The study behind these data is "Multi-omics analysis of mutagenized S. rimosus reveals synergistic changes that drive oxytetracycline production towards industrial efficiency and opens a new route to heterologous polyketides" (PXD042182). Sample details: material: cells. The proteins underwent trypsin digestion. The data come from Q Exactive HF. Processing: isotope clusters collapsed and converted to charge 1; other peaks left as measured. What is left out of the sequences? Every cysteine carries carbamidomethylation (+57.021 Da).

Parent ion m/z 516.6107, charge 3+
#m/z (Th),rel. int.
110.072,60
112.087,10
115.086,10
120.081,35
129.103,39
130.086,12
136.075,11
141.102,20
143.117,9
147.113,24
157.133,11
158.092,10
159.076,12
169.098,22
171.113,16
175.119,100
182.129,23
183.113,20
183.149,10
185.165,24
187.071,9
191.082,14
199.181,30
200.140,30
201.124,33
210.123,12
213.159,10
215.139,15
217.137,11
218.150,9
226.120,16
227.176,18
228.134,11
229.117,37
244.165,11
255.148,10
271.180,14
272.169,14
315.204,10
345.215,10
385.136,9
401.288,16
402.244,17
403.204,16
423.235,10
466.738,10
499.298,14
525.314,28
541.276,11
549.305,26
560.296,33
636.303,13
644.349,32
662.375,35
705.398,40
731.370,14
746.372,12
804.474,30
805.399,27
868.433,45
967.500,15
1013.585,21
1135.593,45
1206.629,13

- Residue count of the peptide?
  Residue count: 14.

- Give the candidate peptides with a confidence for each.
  {"VELAPAVHEQLGER": 0.99}

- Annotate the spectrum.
  - y1, 175.119
- Imm-H, 110.072
- y10, 1135.593
- y7, 868.433
- b2, 229.117
- a2, 201.124
- y8, 967.500
- y6, 731.370
- y11, 1206.629
- y1-NH3, 158.092
- Imm-R-NH3, 112.087

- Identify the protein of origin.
  FhaA N-terminal domain-containing protein (SRIMR7_39750, A0ABY3ZEN5), residues 58 to 71.

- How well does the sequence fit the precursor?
  Theory gives m/z 516.6107; the error is then -0.1 ppm.

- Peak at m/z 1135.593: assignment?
  That's y10 at m/z 1135.593, in other words the last 10 residues (PAVHEQLGER), charge 1+.